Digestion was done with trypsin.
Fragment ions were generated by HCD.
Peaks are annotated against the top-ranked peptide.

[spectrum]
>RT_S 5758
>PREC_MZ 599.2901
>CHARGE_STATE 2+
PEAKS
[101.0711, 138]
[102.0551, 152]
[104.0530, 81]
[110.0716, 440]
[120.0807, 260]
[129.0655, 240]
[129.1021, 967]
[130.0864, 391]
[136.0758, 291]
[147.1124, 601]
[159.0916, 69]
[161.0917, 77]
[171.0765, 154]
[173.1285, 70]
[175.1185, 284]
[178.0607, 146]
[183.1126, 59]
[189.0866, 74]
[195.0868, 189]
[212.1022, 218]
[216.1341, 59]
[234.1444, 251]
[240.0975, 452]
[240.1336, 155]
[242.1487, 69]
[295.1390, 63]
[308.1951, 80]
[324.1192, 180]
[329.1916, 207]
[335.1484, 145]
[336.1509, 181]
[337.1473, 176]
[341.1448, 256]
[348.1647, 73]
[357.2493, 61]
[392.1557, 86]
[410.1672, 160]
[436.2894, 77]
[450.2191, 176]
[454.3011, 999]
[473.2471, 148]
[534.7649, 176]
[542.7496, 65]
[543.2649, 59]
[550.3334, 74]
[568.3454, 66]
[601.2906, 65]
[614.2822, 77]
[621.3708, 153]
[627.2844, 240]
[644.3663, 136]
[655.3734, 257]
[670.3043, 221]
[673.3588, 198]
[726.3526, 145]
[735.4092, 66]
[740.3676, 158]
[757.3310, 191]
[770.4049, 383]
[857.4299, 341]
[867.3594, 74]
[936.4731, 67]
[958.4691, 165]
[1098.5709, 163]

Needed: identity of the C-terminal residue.
Lysine, written K.

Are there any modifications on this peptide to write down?
Yes, it bears cyclisation to pyroglutamate on the N-terminus.

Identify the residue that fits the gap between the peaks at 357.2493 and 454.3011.
The spacing comes out at 97.0518. That corresponds to proline (P), residue mass 97.0528.

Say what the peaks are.
  147.1124 y1 +K
  357.2493 y3 +PI
  454.3011 y4 +P
  568.3454 y5 +N
  655.3734 y6 +S
  770.4049 y7 +D
  857.4299 y8 +S
  240.0975 b2 +[-17.0265]-QQ
  341.1448 b3 +T
  129.1021 y1-H2O
  130.0864 y1-NH3
  436.2894 y4-H2O
  534.7649 y10-H2O++
  324.1192 b3-NH3
  410.1672 b4-H2O
  212.1022 a2
  308.1951 PPI internal
  101.0711 imm Q

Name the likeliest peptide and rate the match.
[-17.0265]-QQTSDSNPPIK (high, 99%)

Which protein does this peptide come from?
E3 ubiquitin-protein transferase RMND5B (RMND5B, Q96G75), residues 343 to 353.

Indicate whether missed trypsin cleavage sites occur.
None present.

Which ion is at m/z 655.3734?
m/z: 655.3734 | Ion: y6 | Description: the last 6 residues (SNPPIK), charge 1+